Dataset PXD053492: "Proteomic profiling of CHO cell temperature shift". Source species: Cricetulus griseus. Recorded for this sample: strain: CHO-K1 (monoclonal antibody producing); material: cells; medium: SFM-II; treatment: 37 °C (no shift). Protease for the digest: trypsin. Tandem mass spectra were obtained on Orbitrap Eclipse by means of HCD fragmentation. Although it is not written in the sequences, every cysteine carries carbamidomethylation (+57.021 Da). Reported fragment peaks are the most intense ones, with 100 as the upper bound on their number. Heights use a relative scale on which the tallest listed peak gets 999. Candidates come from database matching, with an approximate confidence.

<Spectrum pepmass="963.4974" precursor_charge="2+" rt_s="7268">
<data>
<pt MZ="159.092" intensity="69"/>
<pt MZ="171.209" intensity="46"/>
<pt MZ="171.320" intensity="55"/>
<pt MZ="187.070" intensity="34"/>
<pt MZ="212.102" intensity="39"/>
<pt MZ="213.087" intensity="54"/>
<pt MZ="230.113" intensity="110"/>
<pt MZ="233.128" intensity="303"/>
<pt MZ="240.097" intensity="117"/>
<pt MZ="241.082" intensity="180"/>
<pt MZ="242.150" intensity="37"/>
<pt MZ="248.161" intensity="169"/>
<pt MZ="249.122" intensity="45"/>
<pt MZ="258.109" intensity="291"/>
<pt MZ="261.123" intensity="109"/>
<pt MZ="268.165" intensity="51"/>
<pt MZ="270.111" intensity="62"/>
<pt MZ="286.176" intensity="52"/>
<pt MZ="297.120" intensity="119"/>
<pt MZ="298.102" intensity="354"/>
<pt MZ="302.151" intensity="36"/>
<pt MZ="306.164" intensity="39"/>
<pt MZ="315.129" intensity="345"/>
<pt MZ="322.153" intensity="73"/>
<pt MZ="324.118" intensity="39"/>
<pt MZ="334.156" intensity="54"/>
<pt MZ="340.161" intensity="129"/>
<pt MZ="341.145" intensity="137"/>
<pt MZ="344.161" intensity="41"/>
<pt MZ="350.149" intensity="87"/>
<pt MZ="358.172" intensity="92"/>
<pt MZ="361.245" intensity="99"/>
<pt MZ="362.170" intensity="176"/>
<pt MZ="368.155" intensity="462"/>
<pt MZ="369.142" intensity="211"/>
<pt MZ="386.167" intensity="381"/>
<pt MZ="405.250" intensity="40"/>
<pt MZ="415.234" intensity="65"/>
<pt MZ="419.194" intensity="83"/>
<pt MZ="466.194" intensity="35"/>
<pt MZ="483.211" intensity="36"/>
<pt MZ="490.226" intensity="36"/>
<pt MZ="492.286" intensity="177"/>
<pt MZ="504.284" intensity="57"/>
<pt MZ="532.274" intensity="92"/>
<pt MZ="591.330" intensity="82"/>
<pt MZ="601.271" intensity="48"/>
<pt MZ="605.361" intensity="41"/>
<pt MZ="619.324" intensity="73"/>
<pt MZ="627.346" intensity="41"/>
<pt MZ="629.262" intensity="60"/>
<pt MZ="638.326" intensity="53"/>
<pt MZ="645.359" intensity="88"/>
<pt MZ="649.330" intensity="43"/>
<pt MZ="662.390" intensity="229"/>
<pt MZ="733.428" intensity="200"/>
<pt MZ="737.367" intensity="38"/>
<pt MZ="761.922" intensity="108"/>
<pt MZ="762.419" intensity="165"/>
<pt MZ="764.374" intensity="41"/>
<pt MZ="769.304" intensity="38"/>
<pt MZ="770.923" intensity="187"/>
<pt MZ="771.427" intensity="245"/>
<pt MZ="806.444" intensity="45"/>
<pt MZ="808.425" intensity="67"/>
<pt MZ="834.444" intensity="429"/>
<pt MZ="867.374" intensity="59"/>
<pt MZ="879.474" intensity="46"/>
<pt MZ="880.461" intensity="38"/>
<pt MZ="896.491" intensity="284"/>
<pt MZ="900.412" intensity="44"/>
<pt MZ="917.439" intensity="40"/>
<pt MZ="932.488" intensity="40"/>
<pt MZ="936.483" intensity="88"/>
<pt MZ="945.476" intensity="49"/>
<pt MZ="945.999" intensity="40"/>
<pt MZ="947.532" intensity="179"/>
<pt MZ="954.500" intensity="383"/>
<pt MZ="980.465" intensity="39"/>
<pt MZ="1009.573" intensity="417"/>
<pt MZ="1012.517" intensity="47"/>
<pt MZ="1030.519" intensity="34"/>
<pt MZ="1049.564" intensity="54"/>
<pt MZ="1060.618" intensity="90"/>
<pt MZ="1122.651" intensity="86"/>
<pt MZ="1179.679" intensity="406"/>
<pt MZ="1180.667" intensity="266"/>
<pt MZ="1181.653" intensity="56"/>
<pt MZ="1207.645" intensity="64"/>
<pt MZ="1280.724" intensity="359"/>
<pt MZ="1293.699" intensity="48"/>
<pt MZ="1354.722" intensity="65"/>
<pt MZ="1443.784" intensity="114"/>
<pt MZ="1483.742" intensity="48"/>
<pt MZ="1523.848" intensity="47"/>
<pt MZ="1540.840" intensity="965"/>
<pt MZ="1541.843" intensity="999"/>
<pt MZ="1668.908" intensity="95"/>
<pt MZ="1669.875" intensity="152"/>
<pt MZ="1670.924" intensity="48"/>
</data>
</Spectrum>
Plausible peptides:
1. QEGAPYTGILYAGIMLTK: 0.90
Formula: C88H140N20O26S | Intensity explained: 73% | From protein: Trifunctional purine biosynthetic protein adenosine-3 (Gart, G3GT56) | Position in protein: 264-281
Peak annotations:
EG internal: 187.070
a2: 230.113
PY-CO internal: 233.128
b2-H2O: 240.097
b2-NH3: 241.082
AGI internal: 242.150
y2: 248.161
b2: 258.109
PY internal: 261.123
b3-H2O: 297.120
b3-NH3: 298.102
GIM internal: 302.151
b3: 315.129
PYT-H2O internal: 344.161
a4: 358.172
y3: 361.245
PYT internal: 362.170
b4-H2O: 368.155
b4-NH3: 369.142
b4: 386.167
GIML internal: 415.234
PYTG internal: 419.194
b5-NH3: 466.194
y4: 492.286
PYTGI internal: 532.274
y5: 605.361
b6-NH3: 629.262
y6-NH3: 645.359
y6: 662.390
y7: 733.428
y14-H2O++: 761.922
y14-NH3++: 762.419
y14++: 770.923
y14++ M+1: 771.427
y15++: 806.444
y8-NH3: 879.474
y8: 896.491
b9-NH3: 900.412
b9: 917.439
precursor-H2O++: 954.500
y9: 1009.573
b10-H2O: 1012.517
b10: 1030.519
y10: 1122.651
y11: 1179.679
y12: 1280.724
y13: 1443.784
y14: 1540.840
y14 M+1: 1541.843
y16: 1668.908
Probable co-eluting peptide: LAMQEFM[Oxidation]ILPVGASTFR, charge 2, m/z 963.99; its peaks: y6 638.326, y8 834.444, b7 867.374, y9 947.532, y10 1060.618, y11 1207.645, y12 1354.722